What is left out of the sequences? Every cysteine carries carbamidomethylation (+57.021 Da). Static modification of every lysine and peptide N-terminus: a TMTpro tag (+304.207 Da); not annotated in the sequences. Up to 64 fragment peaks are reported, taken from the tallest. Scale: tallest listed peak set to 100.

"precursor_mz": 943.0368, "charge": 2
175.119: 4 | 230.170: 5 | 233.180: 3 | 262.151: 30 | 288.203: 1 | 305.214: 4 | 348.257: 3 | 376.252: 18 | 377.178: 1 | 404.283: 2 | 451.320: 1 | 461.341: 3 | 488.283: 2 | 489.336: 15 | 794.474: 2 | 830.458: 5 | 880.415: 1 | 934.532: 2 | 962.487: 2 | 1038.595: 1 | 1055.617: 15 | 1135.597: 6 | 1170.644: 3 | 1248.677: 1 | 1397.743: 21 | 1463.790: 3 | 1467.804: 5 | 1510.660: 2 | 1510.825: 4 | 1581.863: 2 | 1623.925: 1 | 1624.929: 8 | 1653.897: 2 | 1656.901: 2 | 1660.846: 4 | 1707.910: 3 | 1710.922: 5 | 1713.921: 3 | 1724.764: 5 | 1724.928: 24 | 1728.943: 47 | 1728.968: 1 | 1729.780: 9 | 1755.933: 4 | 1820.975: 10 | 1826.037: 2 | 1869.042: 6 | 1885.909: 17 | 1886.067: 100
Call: AIPEDKFVDSR
Chance of being right: 0.99
Other contenders: none
Monoisotopic mass: 1884.0602 Da
Intensity explained: 25%
Bonds covered: 7 of 10
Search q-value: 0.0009
Source protein: Myosin heavy chain, cardiac muscle isoform isoform X3 (LOC103050634, A0A9F2QWV4)
Location: 819-829
Taxon: Python bivittatus
Termini: one end was not made by the enzyme
Labelled peaks: 175.119 -> y1; 262.151 -> y2; 305.214 -> tag ion; 348.257 -> a1; 376.252 -> b1; 377.178 -> y3; 461.341 -> a2; 489.336 -> b2; 794.474 -> internal DKFV; 830.458 -> b5; 934.532 -> prec-NH3(2+); 1038.595 -> y6-NH3; 1055.617 -> y6; 1170.644 -> y7; 1623.925 -> b9

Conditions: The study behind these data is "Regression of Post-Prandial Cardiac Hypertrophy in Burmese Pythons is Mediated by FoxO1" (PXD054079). The sample under study is from Python bivittatus. The peptides come from proteins digested with trypsin. Instrument of acquisition: Q Exactive HF-X. Note that fragments of known charge are reported as if singly charged.